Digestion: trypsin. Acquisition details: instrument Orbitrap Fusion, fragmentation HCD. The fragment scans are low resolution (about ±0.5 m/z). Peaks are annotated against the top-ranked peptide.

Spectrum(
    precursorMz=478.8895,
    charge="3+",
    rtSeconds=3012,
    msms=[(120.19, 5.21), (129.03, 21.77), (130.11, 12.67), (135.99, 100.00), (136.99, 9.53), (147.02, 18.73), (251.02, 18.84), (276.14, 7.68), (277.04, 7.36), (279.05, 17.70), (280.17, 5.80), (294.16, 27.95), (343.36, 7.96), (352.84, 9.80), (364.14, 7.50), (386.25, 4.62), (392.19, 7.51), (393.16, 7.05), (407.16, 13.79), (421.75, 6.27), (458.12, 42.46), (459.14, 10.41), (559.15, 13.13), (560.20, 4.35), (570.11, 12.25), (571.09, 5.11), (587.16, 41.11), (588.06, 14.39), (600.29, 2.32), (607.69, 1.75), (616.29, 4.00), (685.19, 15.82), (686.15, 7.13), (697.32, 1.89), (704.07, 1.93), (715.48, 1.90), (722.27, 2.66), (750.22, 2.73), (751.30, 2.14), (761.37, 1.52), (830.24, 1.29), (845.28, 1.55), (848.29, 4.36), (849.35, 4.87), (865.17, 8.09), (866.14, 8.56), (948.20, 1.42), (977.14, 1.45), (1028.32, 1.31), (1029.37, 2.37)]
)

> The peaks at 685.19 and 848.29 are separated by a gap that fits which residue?
The residue matching the gap of 163.10 is tyrosine (Y), residue mass 163.06.

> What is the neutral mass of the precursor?
In daltons, 1433.647, from (m/z − 1.00728) × 3.

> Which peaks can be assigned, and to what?
imm(F) = 120.19 | y1-H2O = 129.03 | imm(Y) = 135.99 | y1 = 147.02 | y2-H2O = 276.14 | y2 or b5^2 = 294.16 | y3 = 407.16 | b4 = 458.12 | b4 isotope = 459.14 | y4 = 570.11 | b5 = 587.16 | b5 isotope = 588.06 | y5 = 685.19 | y5 isotope = 686.15 | b6 = 750.22 | y6 = 848.29 | b7 = 865.17 | b8 = 1028.32

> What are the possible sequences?
ARDDEYDYLFK
Probability correct: 0.99

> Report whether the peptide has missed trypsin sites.
1, C-terminal to R2.

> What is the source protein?
small monomeric GTPase (rab11b.S, Q8AVV4), residues 3 to 13; the same sequence is also encoded elsewhere (other genes: 2).